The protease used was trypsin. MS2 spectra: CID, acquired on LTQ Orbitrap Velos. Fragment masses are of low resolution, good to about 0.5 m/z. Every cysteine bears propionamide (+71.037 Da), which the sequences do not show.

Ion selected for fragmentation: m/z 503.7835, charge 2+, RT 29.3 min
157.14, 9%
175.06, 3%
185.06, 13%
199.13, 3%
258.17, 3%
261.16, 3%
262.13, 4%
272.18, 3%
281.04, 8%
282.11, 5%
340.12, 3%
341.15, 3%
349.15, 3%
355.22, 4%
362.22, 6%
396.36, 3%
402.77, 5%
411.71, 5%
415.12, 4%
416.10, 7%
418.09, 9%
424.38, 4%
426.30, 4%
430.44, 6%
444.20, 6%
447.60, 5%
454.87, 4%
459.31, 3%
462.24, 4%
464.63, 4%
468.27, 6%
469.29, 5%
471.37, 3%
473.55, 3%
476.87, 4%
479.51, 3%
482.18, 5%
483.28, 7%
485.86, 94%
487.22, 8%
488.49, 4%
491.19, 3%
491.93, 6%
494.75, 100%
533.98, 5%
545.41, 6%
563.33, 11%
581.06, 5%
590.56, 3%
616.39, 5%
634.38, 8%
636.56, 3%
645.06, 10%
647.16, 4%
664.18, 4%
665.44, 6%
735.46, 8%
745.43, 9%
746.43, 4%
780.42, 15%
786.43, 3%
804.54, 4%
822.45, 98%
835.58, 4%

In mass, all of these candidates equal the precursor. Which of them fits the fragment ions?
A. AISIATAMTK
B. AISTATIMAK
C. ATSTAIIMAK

Choice B (AISTATIMAK). Number of matched b and y ions: 6 for A, 13 for B and 5 for C.

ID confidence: very high, 99%
What each peak is: 349.15 y3 +MAK, 462.24 y4 +I, 563.33 y5 +T, 634.38 y6 +A, 735.46 y7 +T, 822.45 y8 +S, 185.06 b2 +AI, 272.18 b3 +S, 616.39 y6-H2O, 355.22 b4-H2O, 426.30 b5-H2O, 157.14 a2, 494.75 p-H2O^2+